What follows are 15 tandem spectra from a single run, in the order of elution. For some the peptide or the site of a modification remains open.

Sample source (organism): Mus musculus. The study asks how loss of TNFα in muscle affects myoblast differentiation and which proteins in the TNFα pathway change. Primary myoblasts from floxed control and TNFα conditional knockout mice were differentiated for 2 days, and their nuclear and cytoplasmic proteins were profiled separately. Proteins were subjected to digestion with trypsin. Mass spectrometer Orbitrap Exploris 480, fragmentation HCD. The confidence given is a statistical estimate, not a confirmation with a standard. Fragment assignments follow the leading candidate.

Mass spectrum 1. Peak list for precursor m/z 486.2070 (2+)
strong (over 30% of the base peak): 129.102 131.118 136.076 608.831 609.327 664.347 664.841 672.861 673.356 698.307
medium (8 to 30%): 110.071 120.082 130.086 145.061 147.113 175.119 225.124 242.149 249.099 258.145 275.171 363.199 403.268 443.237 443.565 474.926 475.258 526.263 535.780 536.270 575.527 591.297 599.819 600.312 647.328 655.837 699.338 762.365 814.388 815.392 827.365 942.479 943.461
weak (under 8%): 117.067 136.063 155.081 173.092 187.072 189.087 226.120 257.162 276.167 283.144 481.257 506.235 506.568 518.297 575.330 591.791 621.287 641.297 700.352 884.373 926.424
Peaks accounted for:
  175.119 y1 +R
  276.167 y2 +T
  363.199 y3 +S
  526.263 y4 +Y
  698.307 y6 +GD
  884.373 y8 +GE
  145.061 b2 +SG
  117.067 a2
  136.076 imm. Y
Rank 1: SGEGDYSTR
Posterior probability: 0.90
PTMs: none

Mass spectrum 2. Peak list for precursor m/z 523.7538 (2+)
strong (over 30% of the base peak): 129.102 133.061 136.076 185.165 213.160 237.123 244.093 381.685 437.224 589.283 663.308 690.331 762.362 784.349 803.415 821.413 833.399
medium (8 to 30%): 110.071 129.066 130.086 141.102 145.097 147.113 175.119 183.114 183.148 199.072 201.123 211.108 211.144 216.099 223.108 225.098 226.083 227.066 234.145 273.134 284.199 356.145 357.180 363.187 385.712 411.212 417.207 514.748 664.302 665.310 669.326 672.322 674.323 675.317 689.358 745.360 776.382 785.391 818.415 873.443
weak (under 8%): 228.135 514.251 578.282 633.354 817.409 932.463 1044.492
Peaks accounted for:
  147.113 y1 +K
  234.145 y2 +S
  363.187 y3 +E
  589.283 y5 +PE
  690.331 y6 +T
  803.415 y7 +L
  244.093 b2 +DQ
  357.180 b3 +L
  129.102 y1-H2O
  130.086 y1-NH3
  672.322 y6-H2O
  226.083 b2-H2O
  227.066 b2-NH3
  216.099 a2
  514.748 precursor-H2O++
  356.145 PEE internal
Rank 1: DQLTPEESK
Posterior probability: 0.99
PTMs: none

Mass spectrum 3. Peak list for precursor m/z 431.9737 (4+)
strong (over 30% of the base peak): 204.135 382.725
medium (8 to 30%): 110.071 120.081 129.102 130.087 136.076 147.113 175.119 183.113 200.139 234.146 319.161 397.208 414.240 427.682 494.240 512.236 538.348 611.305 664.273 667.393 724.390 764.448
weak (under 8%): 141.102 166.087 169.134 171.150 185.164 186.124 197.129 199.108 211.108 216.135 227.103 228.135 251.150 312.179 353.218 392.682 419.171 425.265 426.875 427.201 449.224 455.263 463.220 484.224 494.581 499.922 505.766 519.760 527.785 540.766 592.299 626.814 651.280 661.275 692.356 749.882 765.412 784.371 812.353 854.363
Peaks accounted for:
  147.113 y1 +K
  234.146 y2 +S
  397.208 y3 +Y
  199.108 y3++
  512.236 y4 +D
  611.305 y5 +V
  724.390 y6 +L
  692.356 y12++
  499.922 y13+++ +N
  228.135 b2 +NL
  129.102 y1-H2O
  130.087 y1-NH3
  216.135 y2-H2O
  211.108 b2-NH3
  200.139 a2
  110.071 imm. H
  136.076 imm. Y
Rank 1: NLNTNHGHILVDYSK
Posterior probability: 0.99
PTMs: none

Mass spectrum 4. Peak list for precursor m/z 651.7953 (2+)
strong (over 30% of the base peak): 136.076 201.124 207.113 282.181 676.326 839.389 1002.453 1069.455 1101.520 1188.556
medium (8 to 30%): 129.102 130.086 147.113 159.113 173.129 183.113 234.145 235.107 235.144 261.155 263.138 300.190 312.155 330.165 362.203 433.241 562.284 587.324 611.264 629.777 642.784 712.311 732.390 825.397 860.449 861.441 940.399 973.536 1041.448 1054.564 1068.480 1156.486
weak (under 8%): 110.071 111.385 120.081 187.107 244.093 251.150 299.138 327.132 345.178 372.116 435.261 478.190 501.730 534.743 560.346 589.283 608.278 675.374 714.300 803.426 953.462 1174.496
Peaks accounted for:
  147.113 y1 +K
  234.145 y2 +S
  611.264 y5 +PE[Cation:Na]E
  712.311 y6 +T
  825.397 y7 +L
  953.462 y8 +Q
  1068.480 y9 +D
  534.743 y9++
  608.278 y10++ +F
  235.107 b2 +SF
  478.190 b4 +DQ
  940.399 b8
  1069.455 b9 +E
  1156.486 b10 +S
  129.102 y1-H2O
  130.086 y1-NH3
  345.178 y3-H2O
  207.113 a2
  1041.448 a9
  642.784 precursor-H2O++
  120.081 imm. F
Rank 1: SFDQLTPEESK plus a sodium ion in place of a proton (+21.982 Da), site not determined
Posterior probability: 0.90

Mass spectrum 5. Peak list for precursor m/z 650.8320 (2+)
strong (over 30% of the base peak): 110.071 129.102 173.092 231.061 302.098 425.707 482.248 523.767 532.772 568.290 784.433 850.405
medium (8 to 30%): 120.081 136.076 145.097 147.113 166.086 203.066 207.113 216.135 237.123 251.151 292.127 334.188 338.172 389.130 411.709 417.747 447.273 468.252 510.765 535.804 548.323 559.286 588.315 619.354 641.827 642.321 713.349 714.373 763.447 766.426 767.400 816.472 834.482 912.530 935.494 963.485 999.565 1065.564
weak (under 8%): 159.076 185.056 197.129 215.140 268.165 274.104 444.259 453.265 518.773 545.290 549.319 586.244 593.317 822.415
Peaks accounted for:
  166.086 y1 +F
  237.123 y2 +A
  338.172 y3 +T
  588.315 y5 +HL
  784.433 y7 +PV
  912.530 y8 +K
  999.565 y9 +S
  535.804 y10++ +A
  593.317 y11++ +D
  231.061 b2 +DD
  302.098 b3 +A
  389.130 b4 +S
  713.349 b7 +KPV
  850.405 b8 +H
  425.707 b8++
  963.485 b9 +L
  482.248 b9++
  532.772 b10++ +T
  568.290 b11++ +A
  766.426 y7-H2O
  523.767 b10-H2O++
  559.286 b11-H2O++
  203.066 a2
  274.104 a3
  822.415 a8
  935.494 a9
  641.827 precursor-H2O++
  642.321 precursor-NH3++
  145.097 TA-CO internal
  159.076 AS internal
  173.092 TA internal
  197.129 PV internal
  215.140 LT internal
  216.135 SK internal
  251.151 HL internal
  334.188 PVH internal
  447.273 PVHL internal
  548.323 PVHLT internal
  619.354 PVHLTA internal
  110.071 imm. H
  120.081 imm. F
Rank 1: DDASKPVHLTAF
Posterior probability: 0.99
PTMs: none

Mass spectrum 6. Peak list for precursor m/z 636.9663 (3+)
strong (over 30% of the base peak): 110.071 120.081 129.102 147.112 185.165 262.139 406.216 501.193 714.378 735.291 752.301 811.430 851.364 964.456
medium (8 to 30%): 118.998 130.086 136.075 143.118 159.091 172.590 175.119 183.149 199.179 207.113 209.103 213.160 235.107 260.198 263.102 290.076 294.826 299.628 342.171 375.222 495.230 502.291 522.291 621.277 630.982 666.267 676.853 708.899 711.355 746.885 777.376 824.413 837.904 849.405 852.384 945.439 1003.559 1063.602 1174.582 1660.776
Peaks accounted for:
  147.112 y1 +K
  262.139 y2 +D
  752.301 y6
  851.364 y7 +V
  964.456 y8 +I
  1174.582 y10 +PI
  235.107 b2 +FS
  735.291 b7
  945.439 b9 +PI
  129.102 y1-H2O
  130.086 y1-NH3
  207.113 a2
  501.193 PNSSN[Deamidated] internal
  120.081 imm. F
  159.091 imm. W
Rank 1: FSPNSSN[Deamidated]PIIVSC[Carbamidomethyl]GWDK
Posterior probability: 0.50
Not ruled out: FSPN[Deamidated]SSNPIIVSC[Carbamidomethyl]GWDK [0.40]
Localization is not certain.

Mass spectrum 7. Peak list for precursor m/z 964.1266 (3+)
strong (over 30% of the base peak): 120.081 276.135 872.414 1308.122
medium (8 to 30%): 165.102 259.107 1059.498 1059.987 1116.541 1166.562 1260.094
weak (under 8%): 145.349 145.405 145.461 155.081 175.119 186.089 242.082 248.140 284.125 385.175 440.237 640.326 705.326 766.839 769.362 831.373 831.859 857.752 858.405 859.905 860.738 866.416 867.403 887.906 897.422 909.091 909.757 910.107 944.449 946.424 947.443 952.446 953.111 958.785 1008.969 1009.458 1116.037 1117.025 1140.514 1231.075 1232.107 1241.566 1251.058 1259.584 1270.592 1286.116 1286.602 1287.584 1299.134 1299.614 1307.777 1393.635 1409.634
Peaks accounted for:
  175.119 y1 +R
  440.237 y3 +HQ
  640.326 y5 +AE
  769.362 y6 +E
  897.422 y7 +Q
  1140.514 y9 +NE
  1241.566 y10 +T
  1409.634 y12 +PA
  705.326 y12++
  831.373 y14++ +E[Cation:Na]T
  887.906 y15++ +L
  944.449 y16++ +I
  1008.969 y17++ +E
  1059.498 y18++ +T
  1116.037 y19++ +L
  1166.562 y20++ +T
  1231.075 y21++ +E
  1259.584 y22++ +G
  1308.122 y23++ +P
  872.414 y23+++
  276.135 b2 +FQ
  1116.541 b10
  1251.058 y22-NH3++
  1299.134 y23-H2O++
  1299.614 y23-NH3++
  259.107 b2-NH3
  248.140 a2
  155.081 PG internal
  284.125 PGE internal
  385.175 PGET internal
  120.081 imm. F
  1260.094 y22++ M+1
Rank 1: FQPGETLTEILETPATNEQEAEHQR with a sodium ion in place of a proton (+21.982 Da) (unlocalised)
Posterior probability: 0.90

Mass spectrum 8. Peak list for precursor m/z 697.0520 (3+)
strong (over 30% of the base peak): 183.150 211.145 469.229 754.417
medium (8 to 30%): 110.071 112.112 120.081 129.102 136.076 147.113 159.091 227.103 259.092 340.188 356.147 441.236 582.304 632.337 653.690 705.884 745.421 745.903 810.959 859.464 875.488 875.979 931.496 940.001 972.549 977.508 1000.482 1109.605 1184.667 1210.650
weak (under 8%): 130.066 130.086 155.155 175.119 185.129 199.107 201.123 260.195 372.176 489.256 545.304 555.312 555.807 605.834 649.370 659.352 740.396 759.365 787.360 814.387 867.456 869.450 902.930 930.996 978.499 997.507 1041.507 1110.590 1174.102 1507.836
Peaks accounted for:
  147.113 y1 +K
  260.195 y2 +L
  545.304 y5 +GNN
  632.337 y6 +S
  745.421 y7 +L
  859.464 y8 +N
  972.549 y9 +L
  1109.605 y10 +H
  555.312 y10++
  1210.650 y11 +T
  605.834 y11++
  705.884 y13++ +SL
  1507.836 y14 +P
  754.417 y14++
  810.959 y15++ +L
  875.488 y16++ +E
  940.001 y17++ +E
  211.145 b2 +[Delta:H(2)C(2)]-LA
  340.188 b3 +E
  469.229 b4 +E
  129.102 y1-H2O
  130.086 y1-NH3
  745.903 y14-NH3++
  930.996 y17-H2O++
  931.496 y17-NH3++
  112.112 a1
  183.150 a2
  441.236 a4
  201.123 SL internal
  259.092 EE internal
  372.176 EEL internal
  649.370 PSLTHL internal
  110.071 imm. H
Rank 1: [Delta:H(2)C(2)]-LAEELPSLTHLNLSGNNLK
Posterior probability: 0.85
PTMs: an acetaldehyde adduct on the N-terminus

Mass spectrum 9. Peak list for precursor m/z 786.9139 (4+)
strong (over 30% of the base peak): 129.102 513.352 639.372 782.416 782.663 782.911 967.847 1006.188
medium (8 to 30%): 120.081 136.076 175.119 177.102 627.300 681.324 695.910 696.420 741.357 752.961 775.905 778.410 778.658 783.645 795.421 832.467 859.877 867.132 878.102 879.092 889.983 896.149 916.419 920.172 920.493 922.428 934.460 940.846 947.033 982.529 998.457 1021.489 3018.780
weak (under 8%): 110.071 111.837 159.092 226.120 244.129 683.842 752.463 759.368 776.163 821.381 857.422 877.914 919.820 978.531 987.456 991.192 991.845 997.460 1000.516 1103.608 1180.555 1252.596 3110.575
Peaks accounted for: no assignments
Rank 1: not identified

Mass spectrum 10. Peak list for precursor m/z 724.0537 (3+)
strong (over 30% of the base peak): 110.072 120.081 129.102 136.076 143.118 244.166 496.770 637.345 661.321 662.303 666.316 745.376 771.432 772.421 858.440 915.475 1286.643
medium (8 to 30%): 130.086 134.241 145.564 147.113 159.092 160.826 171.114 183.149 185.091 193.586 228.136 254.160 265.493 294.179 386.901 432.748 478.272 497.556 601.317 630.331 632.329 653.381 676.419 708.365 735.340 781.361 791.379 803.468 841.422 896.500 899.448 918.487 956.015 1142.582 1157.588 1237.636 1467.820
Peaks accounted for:
  147.113 y1 +K
  244.166 y2 +P
  601.317 y5 +ELD
  771.432 y7 +GI
  1142.582 y10 +EEL
  254.160 b2 +RP
  630.331 b5 +FTQ
  745.376 b6 +N[Deamidated]
  858.440 b7 +L
  915.475 b8 +G
  1157.588 b10 +LE
  1286.643 b11 +E
  129.102 y1-H2O
  130.086 y1-NH3
  841.422 b7-NH3
  120.081 imm. F
Rank 1: RPFTQN[Deamidated]LGLEELGIELDPK
Posterior probability: 0.90
PTMs: deamidation on N6

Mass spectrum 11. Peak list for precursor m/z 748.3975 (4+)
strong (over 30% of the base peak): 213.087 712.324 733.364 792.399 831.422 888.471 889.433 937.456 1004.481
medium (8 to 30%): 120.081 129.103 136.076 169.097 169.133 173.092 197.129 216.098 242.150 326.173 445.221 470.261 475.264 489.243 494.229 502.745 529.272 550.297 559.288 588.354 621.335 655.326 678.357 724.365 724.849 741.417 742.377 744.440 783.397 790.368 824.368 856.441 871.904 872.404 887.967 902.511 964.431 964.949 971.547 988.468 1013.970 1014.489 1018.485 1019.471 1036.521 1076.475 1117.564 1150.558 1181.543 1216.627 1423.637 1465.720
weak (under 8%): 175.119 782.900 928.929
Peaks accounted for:
  824.368 y9
  937.456 y10 +I
  1036.521 y11 +V
  1150.558 y12 +N
  1465.720 y15 +PAF
  733.364 y15++
  489.243 y15+++
  782.900 y16++ +V
  831.422 y17++ +P
  887.967 y18++ +L
  550.297 b5
  621.335 b6 +A
  678.357 b7 +G
  792.399 b8 +N
  1004.481 b10 +PD
  502.745 b10++
  1117.564 b11 +L
  559.288 b11++
  1216.627 b12 +V
  129.103 y1-H2O
  724.365 y15-H2O++
  724.849 y15-NH3++
  494.229 b10-NH3++
  169.097 PA internal
  169.133 PV-CO internal
  197.129 PV internal
  213.087 PD internal
  242.150 LAG internal
  326.173 PDL internal
  120.081 imm. F
  783.397 y16++ M+1
  888.471 y18++ M+1
Rank 1: HIADLAGNPDLVLPVPAFNVIN[Ammonia-loss]GGSHAGNK
Posterior probability: 0.35
Not ruled out: HIADLAGNPDLVLPVPAFNVINGGSHAGN[Ammonia-loss]K [0.35]
Localization is not certain.

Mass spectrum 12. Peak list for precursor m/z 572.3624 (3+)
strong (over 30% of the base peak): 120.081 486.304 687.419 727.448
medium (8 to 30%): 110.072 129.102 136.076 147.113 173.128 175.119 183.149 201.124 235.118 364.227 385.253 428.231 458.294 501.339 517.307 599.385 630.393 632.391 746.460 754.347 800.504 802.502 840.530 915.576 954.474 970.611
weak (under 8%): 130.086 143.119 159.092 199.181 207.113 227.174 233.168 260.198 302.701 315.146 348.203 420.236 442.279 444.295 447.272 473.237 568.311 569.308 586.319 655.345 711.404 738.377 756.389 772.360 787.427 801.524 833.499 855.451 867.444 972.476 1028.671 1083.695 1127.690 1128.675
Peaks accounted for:
  147.113 y1 +K
  260.198 y2 +I
  501.339 y4 +QI
  687.419 y5 +W
  800.504 y6 +L
  970.611 y8 +GL
  1083.695 y9 +L
  420.236 b4
  632.391 b6 +LV
  802.502 b8 +LG
  915.576 b9 +L
  458.294 b9++
  1028.671 b10 +L
  129.102 y1-H2O
  130.086 y1-NH3
  348.203 PHL internal
  428.231 LWQ internal
  447.272 PHLV internal
  110.072 imm. H
  159.092 imm. W
Rank 1: GKPHLVLGLLWQIIK
Posterior probability: 0.99
PTMs: none

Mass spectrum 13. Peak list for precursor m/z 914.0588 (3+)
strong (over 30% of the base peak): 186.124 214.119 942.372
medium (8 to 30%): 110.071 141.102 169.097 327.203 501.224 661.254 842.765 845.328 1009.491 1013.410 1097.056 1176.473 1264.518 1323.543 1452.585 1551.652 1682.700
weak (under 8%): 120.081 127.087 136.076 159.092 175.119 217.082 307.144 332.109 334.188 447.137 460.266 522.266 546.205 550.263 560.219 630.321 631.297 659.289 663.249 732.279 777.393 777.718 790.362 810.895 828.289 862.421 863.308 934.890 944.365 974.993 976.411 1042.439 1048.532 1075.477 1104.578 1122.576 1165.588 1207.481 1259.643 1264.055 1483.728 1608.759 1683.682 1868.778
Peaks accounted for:
  307.144 y2 +C[Carbamidomethyl]K
  501.224 y4 +GH
  661.254 y5 +C[Carbamidomethyl]
  1452.585 y11
  1551.652 y12 +V
  1682.700 y13 +M
  1868.778 y14 +W
  934.890 y14++
  1207.481 y19++
  214.119 b2 +NV
  327.203 b3 +L
  186.124 a2
  217.082 SE internal
  332.109 DSE internal
  447.137 DSED internal
  110.071 imm. H
  120.081 imm. F
  136.076 imm. Y
  159.092 imm. W
Rank 1: NVLDSEDVWMVE[Dehydrated]FYAP[Oxidation]WC[Carbamidomethyl]GHC[Carbamidomethyl]K
Posterior probability: 0.30
Not ruled out: NVLDSEDVWMVE[Dehydrated]FYAPW[Oxidation]C[Carbamidomethyl]GHC[Carbamidomethyl]K [0.10]
Localization is not certain.

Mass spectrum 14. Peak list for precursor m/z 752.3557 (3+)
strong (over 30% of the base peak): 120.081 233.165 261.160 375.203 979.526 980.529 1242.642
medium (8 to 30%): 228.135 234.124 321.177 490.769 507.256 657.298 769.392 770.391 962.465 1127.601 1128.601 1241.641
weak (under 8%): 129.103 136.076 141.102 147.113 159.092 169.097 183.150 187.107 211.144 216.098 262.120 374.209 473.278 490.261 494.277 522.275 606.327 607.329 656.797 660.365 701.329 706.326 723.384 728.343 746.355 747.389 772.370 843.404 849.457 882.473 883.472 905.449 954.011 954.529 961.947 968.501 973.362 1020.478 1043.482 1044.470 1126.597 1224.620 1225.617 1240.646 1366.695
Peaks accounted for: no assignments
Rank 1: no reliable match

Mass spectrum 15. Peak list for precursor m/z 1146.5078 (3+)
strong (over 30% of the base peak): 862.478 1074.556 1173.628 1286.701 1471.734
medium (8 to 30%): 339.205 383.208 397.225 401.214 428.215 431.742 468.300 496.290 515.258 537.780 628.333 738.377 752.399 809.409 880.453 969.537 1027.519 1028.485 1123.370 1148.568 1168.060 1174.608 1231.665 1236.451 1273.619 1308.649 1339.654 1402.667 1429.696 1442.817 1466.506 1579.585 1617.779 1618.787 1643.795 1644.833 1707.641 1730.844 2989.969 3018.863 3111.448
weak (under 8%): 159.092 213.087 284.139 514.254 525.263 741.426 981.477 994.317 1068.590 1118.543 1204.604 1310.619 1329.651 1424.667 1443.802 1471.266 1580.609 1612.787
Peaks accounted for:
  401.214 y3 +PER
  515.258 y4 +N
  628.333 y5 +L
  741.426 y6 +L
  969.537 y8 +DL
  1068.590 y9 +V
  1231.665 y10 +Y
  1643.795 y14
  1730.844 y15 +S
  994.317 b9
  1123.370 b10 +E
  1236.451 b11 +I
  1466.506 b13 +DD
  1579.585 b14 +I
  1707.641 b15 +Q
  383.208 y3-H2O
Rank 1: HDDSSDSFCEIDDIQSPDAEYVDLLLNPER
Posterior probability: 0.90
PTMs: none